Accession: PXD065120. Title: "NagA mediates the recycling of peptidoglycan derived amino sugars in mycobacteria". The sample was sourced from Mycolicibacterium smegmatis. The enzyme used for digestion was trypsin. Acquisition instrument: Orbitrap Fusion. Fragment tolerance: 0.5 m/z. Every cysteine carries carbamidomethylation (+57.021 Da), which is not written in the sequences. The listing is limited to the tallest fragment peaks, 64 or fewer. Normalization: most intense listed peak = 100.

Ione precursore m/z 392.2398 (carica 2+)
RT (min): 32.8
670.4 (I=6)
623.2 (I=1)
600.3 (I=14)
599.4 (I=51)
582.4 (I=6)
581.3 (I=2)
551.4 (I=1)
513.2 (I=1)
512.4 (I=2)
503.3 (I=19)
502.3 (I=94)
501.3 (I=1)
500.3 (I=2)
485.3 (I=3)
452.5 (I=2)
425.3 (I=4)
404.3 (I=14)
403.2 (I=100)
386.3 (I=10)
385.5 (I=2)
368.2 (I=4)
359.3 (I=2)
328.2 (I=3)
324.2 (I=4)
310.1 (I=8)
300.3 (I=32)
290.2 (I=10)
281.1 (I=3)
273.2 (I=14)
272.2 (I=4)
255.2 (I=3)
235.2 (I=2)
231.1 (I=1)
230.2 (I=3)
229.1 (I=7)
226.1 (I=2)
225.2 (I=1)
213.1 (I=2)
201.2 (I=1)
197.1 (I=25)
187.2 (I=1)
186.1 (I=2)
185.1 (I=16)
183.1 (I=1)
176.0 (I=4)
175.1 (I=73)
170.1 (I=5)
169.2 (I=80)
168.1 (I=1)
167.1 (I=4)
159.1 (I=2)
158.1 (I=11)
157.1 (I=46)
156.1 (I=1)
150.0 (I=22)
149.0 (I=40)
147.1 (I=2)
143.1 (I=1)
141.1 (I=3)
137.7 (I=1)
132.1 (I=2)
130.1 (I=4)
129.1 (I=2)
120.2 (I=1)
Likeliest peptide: LAPVLDR
Conf.: fair, 70%
Lower-ranked matches: LAPVIDR (speculative, 30%)
Measured neutral mass: 782.465 Da
Assignments (top candidate):
y1	175.1
y2	290.2
y3	403.2
y4	502.3
y5	599.4
y5^2	300.3
y6	670.4
b2	185.1
y2-18	272.2
y2-17	273.2
y3-17	386.3
y4-17	485.3
y5-17	582.4
b2-18	167.1
a2 or y1-18	157.1
y3 M+1	404.3
y4 M+1	503.3
y5 M+1	600.3